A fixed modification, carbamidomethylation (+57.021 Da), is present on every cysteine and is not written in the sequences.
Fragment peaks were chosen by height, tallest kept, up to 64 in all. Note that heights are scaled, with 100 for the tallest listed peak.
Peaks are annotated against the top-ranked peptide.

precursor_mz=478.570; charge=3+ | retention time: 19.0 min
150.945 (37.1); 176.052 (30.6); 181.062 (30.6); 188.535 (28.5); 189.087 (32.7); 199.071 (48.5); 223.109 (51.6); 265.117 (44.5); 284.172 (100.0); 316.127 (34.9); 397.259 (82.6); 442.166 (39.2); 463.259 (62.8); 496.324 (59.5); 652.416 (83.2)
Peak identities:
284.172: y2
652.416: y6
397.259: y3
463.259: y9^2
496.324: y4
199.071: b2-H2O
189.087: a2
Putative IDs:
#1 ESYEGSEGVVIHK: 0.90
Formula: C62H96N16O23
Theoretical neutral mass: 1432.6834 Da
Cleavages seen: 5 of 12
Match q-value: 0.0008
Observed mass: 1432.688 Da
Order not shown by the fragments: E1-E4, G5-E7, G8-V9, H12-K13

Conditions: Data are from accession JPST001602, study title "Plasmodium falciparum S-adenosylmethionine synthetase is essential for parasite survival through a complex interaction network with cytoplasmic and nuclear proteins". Sample details: organism: Plasmodium falciparum; strain: NF54; extract: streptavidin pull-down of biotinylated proteins; method: nanoLC-MS/MS Orbitrap Exploris 480 DDA positive mode. Digested with trypsin. Ion dissociation was performed by HCD.